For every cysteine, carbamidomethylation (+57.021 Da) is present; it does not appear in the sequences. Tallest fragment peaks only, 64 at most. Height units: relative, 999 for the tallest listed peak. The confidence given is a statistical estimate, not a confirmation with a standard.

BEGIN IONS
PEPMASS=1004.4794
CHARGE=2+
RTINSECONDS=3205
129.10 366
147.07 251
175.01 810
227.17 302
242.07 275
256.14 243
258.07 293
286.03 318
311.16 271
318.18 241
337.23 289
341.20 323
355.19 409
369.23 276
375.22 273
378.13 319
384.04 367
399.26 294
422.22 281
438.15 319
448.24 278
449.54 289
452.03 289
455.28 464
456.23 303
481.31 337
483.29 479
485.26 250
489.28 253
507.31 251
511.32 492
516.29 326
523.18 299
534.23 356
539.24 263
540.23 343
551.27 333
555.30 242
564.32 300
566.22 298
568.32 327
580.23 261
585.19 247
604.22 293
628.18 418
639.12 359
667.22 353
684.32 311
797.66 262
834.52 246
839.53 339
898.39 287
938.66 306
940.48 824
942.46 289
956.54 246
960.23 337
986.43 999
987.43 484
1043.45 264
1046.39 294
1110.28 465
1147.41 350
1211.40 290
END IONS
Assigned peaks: y1 at 147.07, y3 at 318.18, y4 at 481.31, y5 at 628.18, y9^2 at 507.31, y10 at 1110.28, y11 at 1211.40, b6 at 585.19, b7 at 684.32, b7-NH3 at 667.22, y8 or b9 at 898.39
Peptide call: GENGNLVITPDGNVM(ox)YNGK
ID confidence: confident
Close rivals: none
Modifications: oxidation on M15; Intensity explained: 16%; Bond coverage: 9 of 18; Residues the ladder does not order: G1-L6, D11-V14, N17-G18

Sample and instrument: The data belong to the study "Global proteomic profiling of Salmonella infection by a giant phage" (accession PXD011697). Sample from Salmonella phage SPN3US. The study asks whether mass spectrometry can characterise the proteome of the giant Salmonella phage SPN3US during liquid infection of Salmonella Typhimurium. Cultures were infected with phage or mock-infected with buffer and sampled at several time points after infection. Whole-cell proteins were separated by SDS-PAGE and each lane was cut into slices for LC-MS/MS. Sample details: material: cells; medium: M9CA medium with glucose. Digest: trypsin. MS/MS acquired on Orbitrap Fusion Lumos. Fragment tolerance: 0.5 m/z.